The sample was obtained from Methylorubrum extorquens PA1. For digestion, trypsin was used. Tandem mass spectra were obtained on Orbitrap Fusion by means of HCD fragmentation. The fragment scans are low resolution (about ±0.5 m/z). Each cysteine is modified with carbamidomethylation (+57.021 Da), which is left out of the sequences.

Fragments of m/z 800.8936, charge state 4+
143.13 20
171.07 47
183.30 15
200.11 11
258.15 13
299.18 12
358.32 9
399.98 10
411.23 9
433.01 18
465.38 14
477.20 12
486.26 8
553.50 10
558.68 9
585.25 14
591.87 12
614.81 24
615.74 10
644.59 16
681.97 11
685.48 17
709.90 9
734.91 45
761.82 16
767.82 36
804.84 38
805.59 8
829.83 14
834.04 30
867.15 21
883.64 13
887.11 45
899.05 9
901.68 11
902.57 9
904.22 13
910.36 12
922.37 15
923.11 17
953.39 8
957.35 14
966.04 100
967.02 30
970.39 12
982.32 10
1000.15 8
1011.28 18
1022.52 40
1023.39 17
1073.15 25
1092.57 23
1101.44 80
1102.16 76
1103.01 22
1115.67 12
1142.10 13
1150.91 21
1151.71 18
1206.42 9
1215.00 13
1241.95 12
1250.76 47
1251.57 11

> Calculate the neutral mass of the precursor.
Applying (m/z − 1.00728) × 4 yields 3199.545 Da.

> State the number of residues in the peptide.
31 residues long.

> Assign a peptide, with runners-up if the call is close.
* VASSEEVAQVGTISANGDKEIGEMIAHAMQK - 0.99

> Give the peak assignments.
a2 at 143.13, b2 at 171.07, b3 at 258.15, y7^2 at 399.98, y8^2 at 465.38, y4 at 477.20, y15^3 at 553.50, b6-18 at 585.25, y19^3 at 681.97, y6 at 685.48, y22^3 at 767.82, y15^2 at 829.83, y24^3 at 834.04, y25^3 at 867.15, b9 at 901.68, y17^2 or b19^2 at 922.37, y21^2 at 1101.44, y10 at 1115.67, y22^2 at 1150.91, y23^2 at 1215.00

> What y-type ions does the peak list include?
y4, y6, y7, y8, y10, y15, y19, y21, y22, y23, y24 and y25.